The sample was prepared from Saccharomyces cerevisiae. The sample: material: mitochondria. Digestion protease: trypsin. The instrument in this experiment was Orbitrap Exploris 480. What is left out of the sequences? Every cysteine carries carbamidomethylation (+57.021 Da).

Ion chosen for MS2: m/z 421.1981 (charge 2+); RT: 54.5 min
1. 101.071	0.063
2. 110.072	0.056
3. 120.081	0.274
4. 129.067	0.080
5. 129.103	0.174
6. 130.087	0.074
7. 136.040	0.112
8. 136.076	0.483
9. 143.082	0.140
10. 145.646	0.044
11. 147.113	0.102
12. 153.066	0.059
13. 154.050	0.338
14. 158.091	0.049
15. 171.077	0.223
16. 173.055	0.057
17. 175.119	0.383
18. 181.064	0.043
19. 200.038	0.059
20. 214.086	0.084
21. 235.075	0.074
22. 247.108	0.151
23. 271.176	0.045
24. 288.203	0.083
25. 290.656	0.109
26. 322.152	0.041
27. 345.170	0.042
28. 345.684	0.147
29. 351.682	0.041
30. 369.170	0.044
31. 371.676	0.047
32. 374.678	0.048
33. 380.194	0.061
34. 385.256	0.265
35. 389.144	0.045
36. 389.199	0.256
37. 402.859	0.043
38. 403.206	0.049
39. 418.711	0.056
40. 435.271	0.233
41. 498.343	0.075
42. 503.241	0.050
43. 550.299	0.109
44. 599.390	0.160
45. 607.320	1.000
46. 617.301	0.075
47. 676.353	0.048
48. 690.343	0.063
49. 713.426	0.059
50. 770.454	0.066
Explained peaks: 120.08 F immonium, 158.09 y1-NH3, 171.08 b2-CH4SO, 175.12 y1, 235.08 b2, 271.18 y2-NH3, 288.20 y2, 369.17 y6-NH3++, 389.20 p-CH4SO++, 435.27 y3, 550.30 y4, 607.32 y5
Leading candidate: SM(ox)GDFIR (0.99)
Modifications: oxidation on M2
Calculated mass: 840.3800 Da
Precursor error: +2.0 ppm
Backbone bonds with an ion: 5 of 6
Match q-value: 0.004
From protein: Small ribosomal subunit protein bS1m (MRP51, Q02950)
Residues: 266-272
Taxon: Saccharomyces cerevisiae
Residues the ladder does not order: S1-M2